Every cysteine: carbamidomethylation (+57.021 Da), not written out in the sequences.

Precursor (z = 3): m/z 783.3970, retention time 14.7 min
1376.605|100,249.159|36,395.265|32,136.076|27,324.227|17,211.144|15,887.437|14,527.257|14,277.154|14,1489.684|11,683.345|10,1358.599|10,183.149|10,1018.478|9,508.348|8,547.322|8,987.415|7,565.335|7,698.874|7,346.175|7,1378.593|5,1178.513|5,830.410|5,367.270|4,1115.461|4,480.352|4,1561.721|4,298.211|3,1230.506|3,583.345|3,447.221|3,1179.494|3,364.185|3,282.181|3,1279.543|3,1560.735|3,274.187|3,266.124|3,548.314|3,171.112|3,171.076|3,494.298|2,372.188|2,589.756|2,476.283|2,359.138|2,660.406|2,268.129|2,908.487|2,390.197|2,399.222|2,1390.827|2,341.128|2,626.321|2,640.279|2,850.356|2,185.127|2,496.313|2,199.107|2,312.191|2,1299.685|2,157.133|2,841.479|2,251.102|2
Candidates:
1) LYSTPLLAIPTCMGFGVHQDK	near certain, 99%
Modified residues: only the fixed ones
Chemical formula: C106H166N26O30S2
Intensity explained: 82%
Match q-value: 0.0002
Observed mass: 2347.169 Da
Order not shown by the fragments: L1-Y2, T4-L7, Q19-K21
Ions assigned:
1376.605,y12
249.159,a2
395.265,int. PLLA
136.076,Y immonium
324.227,int. PLL
211.144,int. PL
887.437,y8
527.257,y4
277.154,b2
1489.684,y13
683.345,y6
1358.599,y12-18
183.149,int. PL-28
1018.478,y9
508.348,int. PLLAI
346.175,b3-18
1178.513,y10
830.410,y7
298.211,int. LLA
447.221,b4-18
364.185,b3
282.181,int. AIP
1279.543,y11
1560.735,y14
266.124,int. HQ
171.112,int. TP-28
372.188,y3-18
589.756,y10^2
359.138,int. PTC
390.197,y3
399.222,int. STPL
341.128,int. PTC-18
626.321,y5
640.279,y11^2
185.127,int. LA
199.107,int. TP
312.191,int. TPL
157.133,int. LA-28
841.479,b8-18
251.102,int. YS

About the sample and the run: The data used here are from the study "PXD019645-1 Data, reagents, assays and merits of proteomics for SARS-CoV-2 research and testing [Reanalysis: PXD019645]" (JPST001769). Cell line proteomes, likely fractionated for deep coverage and in part stable isotope labelled; LC-MS/MS on Orbitrap Fusion Lumos; reprocessed with MaxQuant. The proteins had been digested by trypsin. Acquisition instrument: Orbitrap Fusion Lumos.